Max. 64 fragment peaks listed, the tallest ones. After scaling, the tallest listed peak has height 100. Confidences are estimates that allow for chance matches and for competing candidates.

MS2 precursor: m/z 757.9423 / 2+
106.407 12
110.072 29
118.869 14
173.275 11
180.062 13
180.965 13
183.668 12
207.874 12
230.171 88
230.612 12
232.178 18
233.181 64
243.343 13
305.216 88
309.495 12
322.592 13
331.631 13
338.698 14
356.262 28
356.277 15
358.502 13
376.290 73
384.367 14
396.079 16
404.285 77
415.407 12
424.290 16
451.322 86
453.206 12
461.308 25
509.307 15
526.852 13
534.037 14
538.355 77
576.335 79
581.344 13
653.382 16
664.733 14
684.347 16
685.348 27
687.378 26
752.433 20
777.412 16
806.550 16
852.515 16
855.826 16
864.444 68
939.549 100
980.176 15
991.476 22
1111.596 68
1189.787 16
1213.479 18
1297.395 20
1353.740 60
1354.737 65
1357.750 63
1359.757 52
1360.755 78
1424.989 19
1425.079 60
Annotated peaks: 451.322 y1 +K(+304.21), 538.355 y2 +S, 852.515 y6, 939.549 y7 +S, 1111.596 y9 +GD, 404.285 b1 +(+304.21)-V, 461.308 b2 +G, 576.335 b3 +D, 777.412 b6 +SGG, 864.444 b7 +S, 376.290 a1, 305.216 intact tag
First choice: (+304.21)-VGDSGGSISK(+304.21)
Probability: 99%
Modified residues: a TMTpro tag on the N-terminus and a TMTpro tag on K10; Formula: C52[13C]14H113N13[15N]4O22; Theoretical neutral mass: 1513.8597 Da; Mass error: +6.8 ppm; Backbone bonds with an ion: 8 of 9; Protein's organism: Mus musculus; Neutral mass: 1513.870 Da; Residues the ladder does not order: none

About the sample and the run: The origin of the sample is Mus musculus. The sample: run type: fraction series; material: white adipose tissue; fraction: basic pH reverse phase fraction 26. Protein cleavage by trypsin. Tandem mass spectra were obtained on Q Exactive HF by means of HCD fragmentation.